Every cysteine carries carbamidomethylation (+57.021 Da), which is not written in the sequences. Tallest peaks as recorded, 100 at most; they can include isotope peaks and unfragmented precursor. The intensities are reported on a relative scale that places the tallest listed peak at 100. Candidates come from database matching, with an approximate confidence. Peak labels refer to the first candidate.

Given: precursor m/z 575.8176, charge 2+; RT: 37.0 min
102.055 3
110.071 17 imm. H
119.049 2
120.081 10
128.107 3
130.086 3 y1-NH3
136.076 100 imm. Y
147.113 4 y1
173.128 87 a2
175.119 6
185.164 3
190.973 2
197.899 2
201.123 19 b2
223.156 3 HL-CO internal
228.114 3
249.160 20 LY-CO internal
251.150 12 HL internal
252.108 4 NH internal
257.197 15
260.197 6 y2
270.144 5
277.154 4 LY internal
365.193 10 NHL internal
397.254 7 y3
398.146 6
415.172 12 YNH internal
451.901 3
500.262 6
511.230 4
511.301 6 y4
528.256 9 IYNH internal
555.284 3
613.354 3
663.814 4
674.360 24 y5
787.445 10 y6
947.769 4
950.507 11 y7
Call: SLYIYNHLK
Posterior probability: 0.99
Molecular formula: C55H83N13O14; Intensity explained: 81%; Cleavages seen: 7 of 8; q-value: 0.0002; Neutral mass: 1149.621 Da; Order taken from the database: S1-L2

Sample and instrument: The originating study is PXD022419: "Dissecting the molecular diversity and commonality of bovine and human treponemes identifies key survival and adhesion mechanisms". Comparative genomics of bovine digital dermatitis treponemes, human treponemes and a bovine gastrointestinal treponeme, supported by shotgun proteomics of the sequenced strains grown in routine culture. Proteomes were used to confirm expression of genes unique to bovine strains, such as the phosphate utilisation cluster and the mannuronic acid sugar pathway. Experimental condition: organism: Treponema pedis; material: cell pellet. The protease used was trypsin. Measurements were performed with Q Exactive as the instrument.